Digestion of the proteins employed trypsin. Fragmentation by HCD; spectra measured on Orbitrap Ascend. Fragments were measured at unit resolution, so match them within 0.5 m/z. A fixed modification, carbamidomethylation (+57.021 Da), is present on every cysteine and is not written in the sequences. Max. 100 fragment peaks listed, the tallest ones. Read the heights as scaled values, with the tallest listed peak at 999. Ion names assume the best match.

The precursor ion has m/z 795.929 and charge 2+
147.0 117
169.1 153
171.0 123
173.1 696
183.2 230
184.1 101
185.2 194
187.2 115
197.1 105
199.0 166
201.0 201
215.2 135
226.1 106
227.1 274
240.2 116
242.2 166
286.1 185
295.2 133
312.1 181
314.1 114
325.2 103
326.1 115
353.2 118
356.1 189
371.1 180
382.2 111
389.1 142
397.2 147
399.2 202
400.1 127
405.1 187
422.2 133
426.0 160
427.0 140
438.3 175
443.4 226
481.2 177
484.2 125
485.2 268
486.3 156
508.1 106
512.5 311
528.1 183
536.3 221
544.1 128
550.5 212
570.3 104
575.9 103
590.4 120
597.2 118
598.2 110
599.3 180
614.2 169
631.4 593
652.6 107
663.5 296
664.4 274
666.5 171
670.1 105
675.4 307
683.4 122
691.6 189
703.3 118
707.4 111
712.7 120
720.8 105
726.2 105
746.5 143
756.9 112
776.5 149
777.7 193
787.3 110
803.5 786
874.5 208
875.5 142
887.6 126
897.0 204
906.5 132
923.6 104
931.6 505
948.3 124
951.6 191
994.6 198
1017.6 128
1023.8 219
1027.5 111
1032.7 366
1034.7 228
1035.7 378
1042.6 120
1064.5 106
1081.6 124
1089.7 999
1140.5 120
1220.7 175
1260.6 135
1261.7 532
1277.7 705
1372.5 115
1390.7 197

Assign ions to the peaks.
a2: 173.1
b2-H2O: 183.2
y1: 185.2
b2: 201.0
y2 or a3: 286.1
b3: 314.1
b4-H2O: 353.2
b4: 371.1
y3: 399.2
b5-H2O: 484.2
y4: 512.5
y5: 675.4
y6: 746.5
y7: 803.5
y8: 874.5
y8 iso1: 875.5
y9: 931.6
y10: 1032.7
y11: 1089.7
y12: 1220.7
y13: 1277.7
y14: 1390.7

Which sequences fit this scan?
SIIGMGTGAGAYILTR[+10.0083] (99%)

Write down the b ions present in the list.
b2, b3 and b4.

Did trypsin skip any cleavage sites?
No, none.